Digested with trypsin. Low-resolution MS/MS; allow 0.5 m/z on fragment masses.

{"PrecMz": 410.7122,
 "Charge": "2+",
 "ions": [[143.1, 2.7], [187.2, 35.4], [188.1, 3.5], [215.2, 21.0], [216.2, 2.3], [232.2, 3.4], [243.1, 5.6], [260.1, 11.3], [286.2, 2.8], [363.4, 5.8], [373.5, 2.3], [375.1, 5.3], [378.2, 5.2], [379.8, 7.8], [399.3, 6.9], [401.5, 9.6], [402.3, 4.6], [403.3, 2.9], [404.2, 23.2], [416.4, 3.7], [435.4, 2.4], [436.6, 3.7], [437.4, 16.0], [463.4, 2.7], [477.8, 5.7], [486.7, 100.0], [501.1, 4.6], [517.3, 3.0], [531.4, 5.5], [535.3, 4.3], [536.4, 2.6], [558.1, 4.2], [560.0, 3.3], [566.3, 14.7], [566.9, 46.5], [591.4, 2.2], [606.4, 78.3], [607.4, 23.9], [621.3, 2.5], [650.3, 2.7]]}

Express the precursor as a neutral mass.
819.410 Da, calculated as (m/z − 1.00728) × 2.

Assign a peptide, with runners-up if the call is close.
TLADC(+57.02)LK (prob. 90%)

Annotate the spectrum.
- y5, 606.4
- a2, 187.2
- y5 isotope, 607.4
- b2, 215.2
- y2, 260.1
- p-H2O(2+), 401.5
- y4, 535.3
- y4-H2O, 517.3
- b3, 286.2